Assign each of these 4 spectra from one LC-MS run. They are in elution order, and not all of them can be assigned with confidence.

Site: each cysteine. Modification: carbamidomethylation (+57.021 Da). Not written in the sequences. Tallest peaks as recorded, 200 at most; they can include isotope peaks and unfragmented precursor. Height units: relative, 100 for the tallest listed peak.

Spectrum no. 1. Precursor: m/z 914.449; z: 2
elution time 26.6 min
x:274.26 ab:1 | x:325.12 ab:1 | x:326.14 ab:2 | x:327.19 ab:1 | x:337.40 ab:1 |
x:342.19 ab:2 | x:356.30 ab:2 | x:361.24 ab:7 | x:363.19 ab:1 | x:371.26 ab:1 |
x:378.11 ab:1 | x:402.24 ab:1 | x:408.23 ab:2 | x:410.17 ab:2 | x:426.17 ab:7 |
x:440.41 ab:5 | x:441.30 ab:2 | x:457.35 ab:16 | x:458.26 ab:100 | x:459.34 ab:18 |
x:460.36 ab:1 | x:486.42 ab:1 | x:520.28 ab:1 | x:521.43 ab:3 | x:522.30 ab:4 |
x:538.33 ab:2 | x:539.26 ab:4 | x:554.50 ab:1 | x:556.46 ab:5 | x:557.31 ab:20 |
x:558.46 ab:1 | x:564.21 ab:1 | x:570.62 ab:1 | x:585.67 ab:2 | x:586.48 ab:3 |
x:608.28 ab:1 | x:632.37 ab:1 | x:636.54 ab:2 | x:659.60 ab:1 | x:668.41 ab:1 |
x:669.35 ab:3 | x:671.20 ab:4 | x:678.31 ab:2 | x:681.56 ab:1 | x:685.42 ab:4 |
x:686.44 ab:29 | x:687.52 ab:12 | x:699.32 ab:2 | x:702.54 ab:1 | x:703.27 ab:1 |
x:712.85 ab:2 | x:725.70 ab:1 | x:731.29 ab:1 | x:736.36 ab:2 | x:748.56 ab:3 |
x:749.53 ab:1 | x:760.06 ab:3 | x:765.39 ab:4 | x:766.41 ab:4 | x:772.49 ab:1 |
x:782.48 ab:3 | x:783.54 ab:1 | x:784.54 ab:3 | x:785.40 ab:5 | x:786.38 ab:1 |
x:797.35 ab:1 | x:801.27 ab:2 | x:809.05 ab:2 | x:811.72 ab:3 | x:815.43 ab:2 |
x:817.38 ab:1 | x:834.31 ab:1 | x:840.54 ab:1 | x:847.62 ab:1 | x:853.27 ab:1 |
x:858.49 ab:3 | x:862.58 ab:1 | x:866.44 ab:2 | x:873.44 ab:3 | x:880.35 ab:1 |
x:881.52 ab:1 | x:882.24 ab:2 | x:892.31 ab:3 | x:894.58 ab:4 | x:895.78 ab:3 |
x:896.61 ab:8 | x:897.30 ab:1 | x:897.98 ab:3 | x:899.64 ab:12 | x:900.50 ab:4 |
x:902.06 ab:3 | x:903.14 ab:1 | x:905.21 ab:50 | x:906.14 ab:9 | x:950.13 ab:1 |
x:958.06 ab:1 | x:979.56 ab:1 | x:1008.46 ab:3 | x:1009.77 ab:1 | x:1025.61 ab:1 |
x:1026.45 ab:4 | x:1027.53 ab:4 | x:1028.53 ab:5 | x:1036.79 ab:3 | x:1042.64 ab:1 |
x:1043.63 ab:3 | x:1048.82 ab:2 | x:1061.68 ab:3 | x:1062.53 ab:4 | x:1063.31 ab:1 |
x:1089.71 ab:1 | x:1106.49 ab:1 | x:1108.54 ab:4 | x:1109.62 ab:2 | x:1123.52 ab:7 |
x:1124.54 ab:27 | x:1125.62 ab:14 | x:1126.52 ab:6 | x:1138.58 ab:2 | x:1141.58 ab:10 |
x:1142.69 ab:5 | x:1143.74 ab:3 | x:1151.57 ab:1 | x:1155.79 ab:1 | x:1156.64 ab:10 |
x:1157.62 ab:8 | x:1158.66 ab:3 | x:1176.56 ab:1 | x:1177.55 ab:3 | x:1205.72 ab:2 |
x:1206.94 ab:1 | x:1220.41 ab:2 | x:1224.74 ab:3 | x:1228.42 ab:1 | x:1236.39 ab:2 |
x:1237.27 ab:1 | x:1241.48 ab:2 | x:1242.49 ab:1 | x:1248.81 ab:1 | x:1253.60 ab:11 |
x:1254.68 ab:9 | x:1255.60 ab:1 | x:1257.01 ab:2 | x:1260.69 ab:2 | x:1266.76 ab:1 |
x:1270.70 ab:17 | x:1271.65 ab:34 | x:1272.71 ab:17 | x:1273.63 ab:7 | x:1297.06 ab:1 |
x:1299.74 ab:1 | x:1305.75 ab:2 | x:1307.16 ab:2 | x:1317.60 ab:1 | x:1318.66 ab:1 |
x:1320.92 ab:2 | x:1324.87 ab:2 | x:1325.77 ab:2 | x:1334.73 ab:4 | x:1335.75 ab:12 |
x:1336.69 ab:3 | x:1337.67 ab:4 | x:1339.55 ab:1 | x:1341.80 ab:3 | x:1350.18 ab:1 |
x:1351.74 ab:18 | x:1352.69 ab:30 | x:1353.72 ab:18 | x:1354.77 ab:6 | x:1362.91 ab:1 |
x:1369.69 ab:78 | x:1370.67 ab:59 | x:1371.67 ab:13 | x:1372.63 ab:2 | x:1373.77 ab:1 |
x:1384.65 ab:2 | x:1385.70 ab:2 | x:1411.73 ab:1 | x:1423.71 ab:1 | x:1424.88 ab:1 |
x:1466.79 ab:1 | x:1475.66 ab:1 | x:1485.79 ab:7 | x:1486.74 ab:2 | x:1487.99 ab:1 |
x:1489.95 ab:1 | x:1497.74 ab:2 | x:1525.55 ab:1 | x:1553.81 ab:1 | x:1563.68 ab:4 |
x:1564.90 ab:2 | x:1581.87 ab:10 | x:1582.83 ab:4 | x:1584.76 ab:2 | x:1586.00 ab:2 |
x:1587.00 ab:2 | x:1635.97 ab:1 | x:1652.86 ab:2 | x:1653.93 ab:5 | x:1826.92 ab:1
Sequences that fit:
1. QNVTIDEQNVEVPDAR with an M+1 precursor (confidence 99%)
Theoretical neutral mass: 1825.8806 Da; Share of listed intensity explained: 64%
Ions assigned:
ion	m/z
y3	361.24
y4	458.26
y5	557.31
y6	686.44
y7	785.40
y8	899.64
y9	1027.53
y10	1156.64
y11	1271.65
y12	1384.65
y13	1485.79
y14	1584.76
b3	342.19
b5	556.46
b10	1141.58
b11	1270.70
b12	1369.69
b14	1581.87
y6-NH3	669.35
b4-NH3	426.17
b7-H2O	782.48
b10-H2O	1123.52
b10-NH3	1124.54
b12-H2O	1351.74
b12-NH3	1352.69
b11-NH3 or y11-H2O	1253.60
precursor-H2O++	905.21
y4 13C	459.34
y5 13C	558.46
y6 13C	687.52
b7-H2O 13C	783.54
y7 13C	786.38
b10-NH3 13C	1125.62
b10 13C	1142.69
y10 13C	1157.62
y11 13C	1272.71
b12-NH3 13C	1353.72
b12 13C	1370.67
y13 13C	1486.74
b14 13C	1582.83

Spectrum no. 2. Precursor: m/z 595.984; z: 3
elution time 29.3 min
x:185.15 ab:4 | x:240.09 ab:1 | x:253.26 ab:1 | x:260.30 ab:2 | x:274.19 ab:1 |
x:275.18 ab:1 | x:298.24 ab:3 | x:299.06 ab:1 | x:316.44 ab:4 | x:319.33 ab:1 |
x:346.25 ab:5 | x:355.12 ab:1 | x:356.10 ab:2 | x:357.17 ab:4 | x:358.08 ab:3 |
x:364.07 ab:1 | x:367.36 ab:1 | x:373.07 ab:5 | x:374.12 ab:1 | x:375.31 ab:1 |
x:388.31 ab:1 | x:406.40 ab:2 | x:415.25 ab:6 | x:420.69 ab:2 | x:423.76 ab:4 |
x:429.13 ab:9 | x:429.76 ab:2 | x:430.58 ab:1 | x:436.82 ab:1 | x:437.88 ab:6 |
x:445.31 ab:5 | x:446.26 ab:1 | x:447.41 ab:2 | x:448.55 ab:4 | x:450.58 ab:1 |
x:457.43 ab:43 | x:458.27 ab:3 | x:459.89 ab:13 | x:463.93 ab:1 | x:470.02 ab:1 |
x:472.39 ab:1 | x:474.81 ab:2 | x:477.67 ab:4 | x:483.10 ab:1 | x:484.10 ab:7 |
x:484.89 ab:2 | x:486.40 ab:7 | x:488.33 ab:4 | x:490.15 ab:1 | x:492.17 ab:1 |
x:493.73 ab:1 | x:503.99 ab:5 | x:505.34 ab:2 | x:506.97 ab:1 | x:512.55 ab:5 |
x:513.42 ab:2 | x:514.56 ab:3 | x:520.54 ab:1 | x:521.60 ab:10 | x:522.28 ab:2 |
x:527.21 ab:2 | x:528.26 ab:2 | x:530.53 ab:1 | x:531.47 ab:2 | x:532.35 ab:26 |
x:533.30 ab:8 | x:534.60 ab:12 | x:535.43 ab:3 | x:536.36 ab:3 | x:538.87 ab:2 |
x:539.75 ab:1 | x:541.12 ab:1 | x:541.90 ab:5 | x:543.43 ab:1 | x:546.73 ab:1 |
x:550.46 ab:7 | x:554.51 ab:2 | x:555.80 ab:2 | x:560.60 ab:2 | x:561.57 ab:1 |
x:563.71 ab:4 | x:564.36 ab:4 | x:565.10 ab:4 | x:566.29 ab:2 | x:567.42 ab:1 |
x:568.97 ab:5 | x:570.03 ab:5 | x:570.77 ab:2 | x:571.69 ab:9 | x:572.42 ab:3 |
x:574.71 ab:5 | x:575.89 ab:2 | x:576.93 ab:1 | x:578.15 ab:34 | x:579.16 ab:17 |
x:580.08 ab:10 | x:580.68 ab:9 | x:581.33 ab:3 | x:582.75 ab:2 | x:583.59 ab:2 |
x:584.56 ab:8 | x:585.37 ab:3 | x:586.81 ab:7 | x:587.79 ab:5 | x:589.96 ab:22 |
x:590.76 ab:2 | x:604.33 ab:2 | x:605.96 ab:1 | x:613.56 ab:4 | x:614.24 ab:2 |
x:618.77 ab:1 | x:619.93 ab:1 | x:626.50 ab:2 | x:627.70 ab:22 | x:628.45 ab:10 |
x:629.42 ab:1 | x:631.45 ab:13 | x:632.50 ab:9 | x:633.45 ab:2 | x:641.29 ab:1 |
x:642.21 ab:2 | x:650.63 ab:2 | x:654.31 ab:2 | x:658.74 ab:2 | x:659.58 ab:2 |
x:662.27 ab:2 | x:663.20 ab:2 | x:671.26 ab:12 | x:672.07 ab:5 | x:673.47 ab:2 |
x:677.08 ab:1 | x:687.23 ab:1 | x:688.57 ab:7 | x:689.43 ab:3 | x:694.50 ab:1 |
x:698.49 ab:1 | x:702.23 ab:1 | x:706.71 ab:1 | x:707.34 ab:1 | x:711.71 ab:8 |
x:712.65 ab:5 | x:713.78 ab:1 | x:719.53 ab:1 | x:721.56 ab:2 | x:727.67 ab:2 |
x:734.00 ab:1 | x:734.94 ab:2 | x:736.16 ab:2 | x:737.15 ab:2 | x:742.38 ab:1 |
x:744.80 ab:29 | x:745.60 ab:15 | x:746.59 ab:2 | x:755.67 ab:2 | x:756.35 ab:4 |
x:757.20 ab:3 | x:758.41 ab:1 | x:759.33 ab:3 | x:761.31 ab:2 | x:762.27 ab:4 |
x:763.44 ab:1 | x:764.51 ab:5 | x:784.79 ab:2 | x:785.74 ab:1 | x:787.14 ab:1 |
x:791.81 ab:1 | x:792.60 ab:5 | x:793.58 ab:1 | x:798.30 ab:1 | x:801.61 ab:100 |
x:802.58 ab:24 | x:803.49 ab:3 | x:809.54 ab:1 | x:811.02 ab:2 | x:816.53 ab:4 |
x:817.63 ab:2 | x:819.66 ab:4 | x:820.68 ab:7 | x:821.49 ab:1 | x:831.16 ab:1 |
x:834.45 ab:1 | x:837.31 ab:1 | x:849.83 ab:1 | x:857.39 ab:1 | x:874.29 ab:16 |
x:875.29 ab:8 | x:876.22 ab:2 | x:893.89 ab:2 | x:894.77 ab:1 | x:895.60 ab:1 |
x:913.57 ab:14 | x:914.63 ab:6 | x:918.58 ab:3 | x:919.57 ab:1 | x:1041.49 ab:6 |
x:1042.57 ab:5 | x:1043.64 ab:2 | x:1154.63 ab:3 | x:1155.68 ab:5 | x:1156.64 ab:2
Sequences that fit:
1. AILFN[+0.9840]HESEIVSVAQK (confidence 70%)
2. none of these (confidence 30%)
Ions assigned:
ion	m/z
y3	346.25
y5	532.35
y6	631.45
y14++	801.61
b2	185.15
b3	298.24
b8	913.57
b8++	457.43
b9++	521.60
b10	1155.68
b10++	578.15
b11++	627.70
y12++ or b12++	671.26
y13++ or y7	744.80
y5 13C	533.30
b8 13C	914.63
b10 13C	1156.64

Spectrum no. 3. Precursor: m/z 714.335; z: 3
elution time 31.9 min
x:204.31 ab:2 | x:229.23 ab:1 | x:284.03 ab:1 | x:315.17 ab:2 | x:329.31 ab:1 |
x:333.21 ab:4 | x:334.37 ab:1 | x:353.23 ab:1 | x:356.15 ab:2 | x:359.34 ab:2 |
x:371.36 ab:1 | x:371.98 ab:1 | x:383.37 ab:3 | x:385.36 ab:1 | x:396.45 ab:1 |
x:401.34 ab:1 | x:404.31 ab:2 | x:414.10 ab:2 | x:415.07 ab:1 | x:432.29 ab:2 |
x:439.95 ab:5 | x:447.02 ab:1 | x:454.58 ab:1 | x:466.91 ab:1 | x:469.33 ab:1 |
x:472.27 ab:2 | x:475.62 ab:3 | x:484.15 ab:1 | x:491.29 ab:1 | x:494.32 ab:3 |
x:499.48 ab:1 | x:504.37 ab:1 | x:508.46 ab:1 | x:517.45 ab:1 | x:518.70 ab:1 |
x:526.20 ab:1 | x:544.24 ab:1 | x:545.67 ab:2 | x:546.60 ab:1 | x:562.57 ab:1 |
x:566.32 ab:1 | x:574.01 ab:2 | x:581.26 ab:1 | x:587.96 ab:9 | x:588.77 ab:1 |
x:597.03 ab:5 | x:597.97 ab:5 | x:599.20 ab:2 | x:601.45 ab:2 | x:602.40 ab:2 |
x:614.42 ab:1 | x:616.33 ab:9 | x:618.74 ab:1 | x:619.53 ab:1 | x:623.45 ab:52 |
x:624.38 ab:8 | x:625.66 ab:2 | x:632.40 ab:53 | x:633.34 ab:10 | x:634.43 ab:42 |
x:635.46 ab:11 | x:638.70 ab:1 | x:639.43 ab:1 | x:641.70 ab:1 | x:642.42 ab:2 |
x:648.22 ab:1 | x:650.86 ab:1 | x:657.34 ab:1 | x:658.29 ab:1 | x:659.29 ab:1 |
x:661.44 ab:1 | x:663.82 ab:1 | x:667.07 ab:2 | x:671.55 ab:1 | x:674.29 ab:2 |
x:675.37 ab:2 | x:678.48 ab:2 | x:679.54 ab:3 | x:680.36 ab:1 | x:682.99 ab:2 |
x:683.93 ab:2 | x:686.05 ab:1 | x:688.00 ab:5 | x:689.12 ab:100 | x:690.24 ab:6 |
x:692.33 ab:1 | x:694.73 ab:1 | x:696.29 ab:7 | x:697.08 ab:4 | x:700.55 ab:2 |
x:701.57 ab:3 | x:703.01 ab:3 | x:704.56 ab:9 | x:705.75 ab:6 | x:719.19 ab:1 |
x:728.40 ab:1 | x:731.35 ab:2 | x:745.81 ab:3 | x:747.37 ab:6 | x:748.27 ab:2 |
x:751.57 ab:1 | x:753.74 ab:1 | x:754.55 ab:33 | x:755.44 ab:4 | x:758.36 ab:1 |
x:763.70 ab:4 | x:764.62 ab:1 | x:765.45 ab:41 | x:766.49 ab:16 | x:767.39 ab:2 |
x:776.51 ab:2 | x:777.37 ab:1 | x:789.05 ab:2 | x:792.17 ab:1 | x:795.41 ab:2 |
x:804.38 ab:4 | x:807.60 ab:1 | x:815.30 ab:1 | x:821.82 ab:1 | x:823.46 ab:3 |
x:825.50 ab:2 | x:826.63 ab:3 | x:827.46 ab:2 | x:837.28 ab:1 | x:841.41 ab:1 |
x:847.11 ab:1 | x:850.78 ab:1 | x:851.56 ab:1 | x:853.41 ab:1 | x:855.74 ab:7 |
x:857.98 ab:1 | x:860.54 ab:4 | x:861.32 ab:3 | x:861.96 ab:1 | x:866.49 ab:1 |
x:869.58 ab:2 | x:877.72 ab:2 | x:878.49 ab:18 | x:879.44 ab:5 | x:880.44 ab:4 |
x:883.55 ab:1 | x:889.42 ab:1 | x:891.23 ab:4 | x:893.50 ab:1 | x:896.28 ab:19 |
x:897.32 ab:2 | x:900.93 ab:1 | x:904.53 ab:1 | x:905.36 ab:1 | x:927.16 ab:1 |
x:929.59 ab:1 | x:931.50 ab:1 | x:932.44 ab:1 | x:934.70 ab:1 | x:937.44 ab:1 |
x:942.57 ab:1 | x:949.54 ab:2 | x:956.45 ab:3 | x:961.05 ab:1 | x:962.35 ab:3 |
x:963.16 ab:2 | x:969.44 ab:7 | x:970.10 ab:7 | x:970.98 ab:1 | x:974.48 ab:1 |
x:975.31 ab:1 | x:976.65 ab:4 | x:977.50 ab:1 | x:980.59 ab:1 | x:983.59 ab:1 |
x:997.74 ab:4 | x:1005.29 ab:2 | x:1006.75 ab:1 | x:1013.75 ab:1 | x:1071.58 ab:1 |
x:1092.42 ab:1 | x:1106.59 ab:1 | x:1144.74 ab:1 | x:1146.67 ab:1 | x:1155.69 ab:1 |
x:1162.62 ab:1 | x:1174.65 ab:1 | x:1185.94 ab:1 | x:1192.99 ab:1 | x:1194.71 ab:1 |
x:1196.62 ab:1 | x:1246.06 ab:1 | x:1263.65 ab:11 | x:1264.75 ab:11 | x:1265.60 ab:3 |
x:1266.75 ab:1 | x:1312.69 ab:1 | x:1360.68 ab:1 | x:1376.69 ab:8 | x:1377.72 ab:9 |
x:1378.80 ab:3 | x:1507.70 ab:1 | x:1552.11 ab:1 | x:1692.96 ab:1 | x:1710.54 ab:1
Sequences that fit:
1. LGAGAFVCGEETALMN[+0.9840]SVEGK (confidence 95%)
Theoretical neutral mass: 2139.9817 Da; Share of listed intensity explained: 59%
Ions assigned:
ion	m/z
y3	333.21
y6	634.43
y7	765.45
y7++	383.37
y8	878.49
y8++	439.95
y9	949.54
b12++	597.03
b13	1263.65
b13++	632.40
b14	1376.69
b14++	689.12
b15++	754.55
b19++	969.44
y3-H2O	315.17
y7-H2O	747.37
y8-H2O	860.54
b12-H2O++	587.96
b13-H2O++	623.45
b18-H2O++	896.28
b7 or y6-H2O	616.33
y6 13C	635.46
y7-H2O 13C	748.27
y7 13C	766.49
y8 13C	879.44

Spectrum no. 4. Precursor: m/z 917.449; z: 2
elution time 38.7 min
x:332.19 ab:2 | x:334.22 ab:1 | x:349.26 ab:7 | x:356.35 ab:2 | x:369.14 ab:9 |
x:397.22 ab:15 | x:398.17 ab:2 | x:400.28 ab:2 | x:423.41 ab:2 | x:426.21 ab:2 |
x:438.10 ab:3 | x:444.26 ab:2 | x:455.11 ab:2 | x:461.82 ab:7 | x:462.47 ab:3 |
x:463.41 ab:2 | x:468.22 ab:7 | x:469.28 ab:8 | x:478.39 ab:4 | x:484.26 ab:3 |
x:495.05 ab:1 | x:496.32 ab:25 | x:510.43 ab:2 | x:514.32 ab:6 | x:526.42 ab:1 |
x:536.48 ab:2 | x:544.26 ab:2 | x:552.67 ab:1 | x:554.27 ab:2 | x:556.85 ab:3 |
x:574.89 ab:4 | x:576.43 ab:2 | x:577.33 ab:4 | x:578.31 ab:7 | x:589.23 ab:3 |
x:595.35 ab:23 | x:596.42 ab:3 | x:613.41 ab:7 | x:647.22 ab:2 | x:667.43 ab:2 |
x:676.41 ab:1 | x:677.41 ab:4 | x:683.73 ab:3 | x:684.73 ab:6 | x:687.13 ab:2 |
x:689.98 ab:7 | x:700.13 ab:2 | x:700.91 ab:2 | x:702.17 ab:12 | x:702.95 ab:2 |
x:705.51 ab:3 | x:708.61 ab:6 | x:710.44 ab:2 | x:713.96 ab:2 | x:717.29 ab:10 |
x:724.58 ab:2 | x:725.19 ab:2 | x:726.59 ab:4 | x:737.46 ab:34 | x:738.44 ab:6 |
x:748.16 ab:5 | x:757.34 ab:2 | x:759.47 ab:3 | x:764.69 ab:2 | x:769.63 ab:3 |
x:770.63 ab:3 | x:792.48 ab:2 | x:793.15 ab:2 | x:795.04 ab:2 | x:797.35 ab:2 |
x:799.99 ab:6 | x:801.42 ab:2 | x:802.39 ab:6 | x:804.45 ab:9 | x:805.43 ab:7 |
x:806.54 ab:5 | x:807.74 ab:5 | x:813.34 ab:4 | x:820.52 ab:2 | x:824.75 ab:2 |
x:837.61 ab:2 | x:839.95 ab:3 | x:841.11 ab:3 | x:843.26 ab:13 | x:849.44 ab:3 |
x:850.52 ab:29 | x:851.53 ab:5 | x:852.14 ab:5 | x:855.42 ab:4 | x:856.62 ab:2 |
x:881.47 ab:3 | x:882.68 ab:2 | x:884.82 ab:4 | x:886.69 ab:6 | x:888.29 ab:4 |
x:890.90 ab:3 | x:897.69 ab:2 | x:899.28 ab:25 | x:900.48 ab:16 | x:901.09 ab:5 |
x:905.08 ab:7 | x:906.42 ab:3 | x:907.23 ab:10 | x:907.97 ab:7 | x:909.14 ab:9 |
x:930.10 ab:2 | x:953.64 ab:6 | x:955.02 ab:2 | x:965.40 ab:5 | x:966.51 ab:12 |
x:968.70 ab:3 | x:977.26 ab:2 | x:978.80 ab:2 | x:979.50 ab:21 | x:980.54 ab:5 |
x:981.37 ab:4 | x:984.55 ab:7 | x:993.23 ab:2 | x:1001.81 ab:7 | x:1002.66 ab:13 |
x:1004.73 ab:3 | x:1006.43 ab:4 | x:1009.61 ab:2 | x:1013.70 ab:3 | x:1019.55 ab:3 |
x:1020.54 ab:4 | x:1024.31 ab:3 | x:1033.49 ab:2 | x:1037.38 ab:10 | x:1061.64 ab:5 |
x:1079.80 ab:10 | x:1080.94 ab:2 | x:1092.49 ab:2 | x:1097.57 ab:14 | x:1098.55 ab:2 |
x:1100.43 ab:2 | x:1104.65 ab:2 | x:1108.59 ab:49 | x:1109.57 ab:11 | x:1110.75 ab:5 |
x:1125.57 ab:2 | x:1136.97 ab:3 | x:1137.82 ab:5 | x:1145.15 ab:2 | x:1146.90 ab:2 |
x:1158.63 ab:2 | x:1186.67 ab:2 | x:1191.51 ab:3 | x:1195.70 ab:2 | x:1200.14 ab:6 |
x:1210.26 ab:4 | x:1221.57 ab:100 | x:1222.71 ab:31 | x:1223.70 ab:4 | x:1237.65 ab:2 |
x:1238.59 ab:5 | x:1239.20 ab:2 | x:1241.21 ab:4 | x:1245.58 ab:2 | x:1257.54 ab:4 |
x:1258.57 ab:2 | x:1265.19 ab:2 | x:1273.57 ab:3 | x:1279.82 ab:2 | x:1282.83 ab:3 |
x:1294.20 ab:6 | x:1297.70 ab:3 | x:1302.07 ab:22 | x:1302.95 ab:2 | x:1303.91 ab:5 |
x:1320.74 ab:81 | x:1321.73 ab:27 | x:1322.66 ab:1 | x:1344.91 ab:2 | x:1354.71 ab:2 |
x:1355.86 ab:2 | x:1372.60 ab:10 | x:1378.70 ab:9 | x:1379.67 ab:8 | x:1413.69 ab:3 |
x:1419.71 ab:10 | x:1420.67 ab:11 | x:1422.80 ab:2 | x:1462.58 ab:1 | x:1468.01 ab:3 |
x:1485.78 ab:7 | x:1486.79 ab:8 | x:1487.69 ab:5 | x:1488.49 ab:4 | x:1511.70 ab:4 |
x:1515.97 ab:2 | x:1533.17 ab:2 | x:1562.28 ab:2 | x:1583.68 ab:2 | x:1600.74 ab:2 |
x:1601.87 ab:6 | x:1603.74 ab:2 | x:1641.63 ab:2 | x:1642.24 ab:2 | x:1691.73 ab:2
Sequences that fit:
1. EN[+0.9840]GLVVLEEICDISSR (confidence 95%)
Theoretical neutral mass: 1832.8826 Da; Share of listed intensity explained: 48%
Ions assigned:
ion	m/z
y3	349.26
y5	577.33
y6	737.46
y7	850.52
y8	979.50
y9	1108.59
y10	1221.57
y11	1320.74
y12	1419.71
b5	514.32
b6	613.41
b7	726.59
b8	855.42
b9	984.55
b10	1097.57
b11	1257.54
b12	1372.60
b13	1485.78
b4-H2O	397.22
b5-H2O	496.32
b6-H2O	595.35
b9-H2O	966.51
b10-H2O	1079.80
y6 13C	738.44
y7 13C	851.53
y8 13C	980.54
b10-H2O 13C	1080.94
b10 13C	1098.55
y9 13C	1109.57
y10 13C	1222.71
b11 13C	1258.57
y11 13C	1321.73
y12 13C	1420.67
b13 13C	1486.79

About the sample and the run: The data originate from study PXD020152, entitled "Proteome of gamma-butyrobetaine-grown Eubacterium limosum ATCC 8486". This sample is of Eubacterium limosum origin. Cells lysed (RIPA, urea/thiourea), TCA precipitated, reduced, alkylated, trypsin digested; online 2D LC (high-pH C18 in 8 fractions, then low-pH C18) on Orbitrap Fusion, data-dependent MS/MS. Sample conditions: strain: ATCC 8486; genome: CP019962.1; material: cells; treatment: gamma-butyrobetaine as growth substrate; dose: 50 mM; medium: defined anaerobic low salt medium. For digestion, trypsin was used. The spectra were recorded on Orbitrap Fusion. Low-resolution MS/MS; allow 0.5 m/z on fragment masses.